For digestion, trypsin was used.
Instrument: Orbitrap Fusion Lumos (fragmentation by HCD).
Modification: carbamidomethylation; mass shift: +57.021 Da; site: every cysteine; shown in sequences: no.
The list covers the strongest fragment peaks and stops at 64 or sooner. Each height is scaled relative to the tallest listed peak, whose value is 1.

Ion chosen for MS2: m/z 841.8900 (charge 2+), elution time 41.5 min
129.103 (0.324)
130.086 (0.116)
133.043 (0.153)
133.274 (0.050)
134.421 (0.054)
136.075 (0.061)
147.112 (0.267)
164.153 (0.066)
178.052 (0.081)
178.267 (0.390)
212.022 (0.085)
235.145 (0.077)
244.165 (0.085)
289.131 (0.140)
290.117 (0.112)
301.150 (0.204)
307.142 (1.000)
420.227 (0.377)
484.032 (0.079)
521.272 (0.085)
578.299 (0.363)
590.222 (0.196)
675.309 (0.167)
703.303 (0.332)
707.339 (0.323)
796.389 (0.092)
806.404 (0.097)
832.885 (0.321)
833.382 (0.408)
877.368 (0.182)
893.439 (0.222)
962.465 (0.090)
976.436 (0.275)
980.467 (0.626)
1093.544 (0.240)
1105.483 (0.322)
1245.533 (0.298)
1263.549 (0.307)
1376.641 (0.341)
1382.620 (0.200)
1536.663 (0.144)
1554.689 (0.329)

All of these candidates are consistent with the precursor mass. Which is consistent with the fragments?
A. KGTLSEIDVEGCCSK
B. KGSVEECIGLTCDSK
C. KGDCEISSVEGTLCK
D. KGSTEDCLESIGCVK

C, i.e. KGDCEISSVEGTLCK.

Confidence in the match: near certain
Ion assignments:
129.103 y1-H2O+
130.086 y1-NH3+
133.043 imm(C(cam))
147.112 y1+
289.131 y2-H2O+
290.117 y2-NH3+
301.150 b3+
307.142 y2+
420.227 y3+
521.272 y4+
578.299 y5+
590.222 b5+
675.309 a6+
703.303 b6+
707.339 y6+
806.404 y7+
832.885 precursor-H2O++
833.382 precursor-NH3++
877.368 b8+
893.439 y8+
962.465 y9-H2O+
976.436 b9+
980.467 y9+
1093.544 y10+
1105.483 b10+
1245.533 b12-H2O+
1263.549 b12+
1376.641 b13+
1382.620 y12+
1536.663 b14+
1554.689 y14+